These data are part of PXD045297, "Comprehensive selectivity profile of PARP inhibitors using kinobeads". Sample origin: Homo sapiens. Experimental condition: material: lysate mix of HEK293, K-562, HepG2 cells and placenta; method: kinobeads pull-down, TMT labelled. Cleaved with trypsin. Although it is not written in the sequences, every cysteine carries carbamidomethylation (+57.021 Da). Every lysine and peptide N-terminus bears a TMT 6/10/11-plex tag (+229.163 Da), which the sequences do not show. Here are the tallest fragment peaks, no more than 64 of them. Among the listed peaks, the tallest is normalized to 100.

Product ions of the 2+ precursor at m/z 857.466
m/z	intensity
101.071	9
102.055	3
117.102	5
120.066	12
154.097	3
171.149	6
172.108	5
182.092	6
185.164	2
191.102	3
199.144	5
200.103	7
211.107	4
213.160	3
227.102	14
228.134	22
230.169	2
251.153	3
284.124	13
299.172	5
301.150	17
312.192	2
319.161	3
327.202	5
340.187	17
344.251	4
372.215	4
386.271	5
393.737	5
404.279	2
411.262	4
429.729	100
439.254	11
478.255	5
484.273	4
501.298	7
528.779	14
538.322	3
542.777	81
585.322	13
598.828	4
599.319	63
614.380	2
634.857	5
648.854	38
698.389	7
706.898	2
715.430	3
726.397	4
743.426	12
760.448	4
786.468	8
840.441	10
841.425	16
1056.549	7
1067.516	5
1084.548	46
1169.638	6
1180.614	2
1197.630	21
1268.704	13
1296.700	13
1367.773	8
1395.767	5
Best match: RDIEDPEIVVQAT
How sure: high, 99%
Runners-up: none found
PTMs: only the fixed ones
Molecular formula: C71[13C]4H125N18[15N]O26
Calculated monoisotopic mass: 1712.9148 Da
Matched intensity: 72%
Bond coverage: 11 of 12
Protein match: Pyridoxal kinase (PDXK, O00764)
Species: Homo sapiens
Cleavage: one end was not made by the enzyme
Order not shown by the fragments: D5-P6
Explained peaks: 120.066 = y1; 191.102 = y2; 319.161 = y3; 386.271 = b1; 501.298 = b2; 614.380 = b3; 743.426 = b4; 478.255 = b6²⁺; 1084.548 = b7; 542.777 = b7²⁺; 1197.630 = b8; 599.319 = b8²⁺; 1296.700 = b9; 648.854 = b9²⁺; 1395.767 = b10; 698.389 = b10²⁺; 102.055 = y1-H2O; 301.150 = y3-H2O; 484.273 = b2-NH3; 726.397 = b4-NH3; 840.441 = b5-H2O; 841.425 = b5-NH3; 1067.516 = b7-NH3; 1180.614 = b8-NH3; 715.430 = a4; 1056.549 = a7; 1169.638 = a8; 1268.704 = a9; 1367.773 = a10; 171.149 = VV-CO internal; 172.108 = QA-CO internal; 185.164 = IV-CO internal; 199.144 = VV internal; 200.103 = QA internal; 213.160 = IV internal; 227.102 = PE internal; 228.134 = VQ internal; 299.172 = VQA internal; 327.202 = VVQ internal; 340.187 = PEI internal; 439.254 = PEIV internal; 538.322 = PEIVV internal; 101.071 = immonium Q; 230.169 = tag ion